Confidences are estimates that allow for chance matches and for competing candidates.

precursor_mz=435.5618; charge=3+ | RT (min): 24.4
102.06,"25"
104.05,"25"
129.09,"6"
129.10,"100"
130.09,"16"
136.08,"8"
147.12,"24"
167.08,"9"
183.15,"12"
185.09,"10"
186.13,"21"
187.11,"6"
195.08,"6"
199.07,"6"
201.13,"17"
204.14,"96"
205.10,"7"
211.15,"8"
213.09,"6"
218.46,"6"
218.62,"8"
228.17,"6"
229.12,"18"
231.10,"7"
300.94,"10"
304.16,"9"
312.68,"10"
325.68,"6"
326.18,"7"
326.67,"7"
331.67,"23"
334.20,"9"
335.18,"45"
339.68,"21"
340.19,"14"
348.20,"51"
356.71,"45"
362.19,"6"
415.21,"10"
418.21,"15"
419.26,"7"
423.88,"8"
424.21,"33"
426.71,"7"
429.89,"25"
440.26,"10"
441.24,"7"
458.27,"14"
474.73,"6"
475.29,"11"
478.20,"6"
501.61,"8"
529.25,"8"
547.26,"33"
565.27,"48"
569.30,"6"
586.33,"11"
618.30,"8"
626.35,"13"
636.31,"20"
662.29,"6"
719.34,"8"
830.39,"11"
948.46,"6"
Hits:
1. KVETQT[Dehydrated]AETMGK - 55%
2. KVETQTAET[Dehydrated]MGK - 30%
The site of the modification is ambiguous.
Protein match: Nucleoid-associated protein BTBSAS_60042 (yaaK, A0A1D2KFA5)
Peaks accounted for (first sequence):
- imm E, 102.06
- imm M, 104.05
- y1-H2O, 129.10
- y1-NH3, 130.09
- y1, 147.12
- y2-H2O, 186.13
- y2-NH3, 187.11
- internal-VE-CO, 201.13
- y2, 204.14
- b2-NH3, 211.15
- internal-ET-H2O, 213.09
- y4^2, 218.62
- b2, 228.17
- internal-VE, 229.12
- internal-ET, 231.10
- b6-H2O^2, 326.18
- b6-NH3^2, 326.67
- y3, 335.18
- b7-NH3^2, 362.19
- y8-H2O^2, 415.21
- y8^2, 424.21
- b8-NH3^2, 426.71
- precursor-NH3^3, 429.89
- b4-H2O, 440.26
- b4-NH3, 441.24
- b4, 458.27
- y9^2, 474.73
- y5-H2O, 547.26
- y5, 565.27
- b5-NH3, 569.30
- b5, 586.33
- y6-H2O, 618.30
- y6, 636.31
- y7, 719.34
- y8-NH3, 830.39
- y9, 948.46

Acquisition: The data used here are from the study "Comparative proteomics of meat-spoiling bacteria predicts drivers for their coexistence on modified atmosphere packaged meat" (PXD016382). Sample conditions: material: bacterial cells; medium: meat simulation medium; time: exponential growth phase. Proteolysis was carried out with trypsin. Setup: Q Exactive HF-X, HCD.